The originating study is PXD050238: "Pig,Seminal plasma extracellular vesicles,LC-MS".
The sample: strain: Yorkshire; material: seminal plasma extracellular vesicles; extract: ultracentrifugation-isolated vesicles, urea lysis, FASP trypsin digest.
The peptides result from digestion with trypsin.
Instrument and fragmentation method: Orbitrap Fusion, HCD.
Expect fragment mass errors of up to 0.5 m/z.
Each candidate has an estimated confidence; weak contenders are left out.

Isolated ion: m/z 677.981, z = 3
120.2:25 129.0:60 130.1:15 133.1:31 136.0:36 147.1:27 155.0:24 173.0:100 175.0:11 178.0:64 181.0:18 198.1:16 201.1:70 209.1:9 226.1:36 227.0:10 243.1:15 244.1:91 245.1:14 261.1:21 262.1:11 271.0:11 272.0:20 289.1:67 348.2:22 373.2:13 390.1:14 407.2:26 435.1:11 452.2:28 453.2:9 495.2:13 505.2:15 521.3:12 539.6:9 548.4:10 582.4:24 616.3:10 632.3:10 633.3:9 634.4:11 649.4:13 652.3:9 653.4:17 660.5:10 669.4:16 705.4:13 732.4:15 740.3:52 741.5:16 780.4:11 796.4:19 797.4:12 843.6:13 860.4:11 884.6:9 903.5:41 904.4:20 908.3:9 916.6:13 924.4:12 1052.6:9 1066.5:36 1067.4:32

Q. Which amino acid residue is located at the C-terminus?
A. K, that is, lysine.

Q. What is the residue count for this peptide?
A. A total of 16 residues.

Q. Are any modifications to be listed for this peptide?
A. Yes, the peptide is modified: oxidation on M11.

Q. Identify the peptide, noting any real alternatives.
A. AEFNKDFQQQM(ox)QNYPK
Match confidence: secure, 99%
Close rivals: none close

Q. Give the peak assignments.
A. a2 (173.0) | y2 (244.1) | b2 (201.1) | y1-H2O (129.0) | y2-H2O (226.1) | imm(Y) (136.0) | y1 (147.1) | y3 (407.2) | imm(F) (120.2) | b3 (348.2) | y4^2 (261.1) | y6 (796.4) | b6 (705.4) | y14^2 (916.6) | y5 (649.4) | y7 (924.4) | y6 M+1 (797.4) | y4 (521.3) | y8 (1052.6)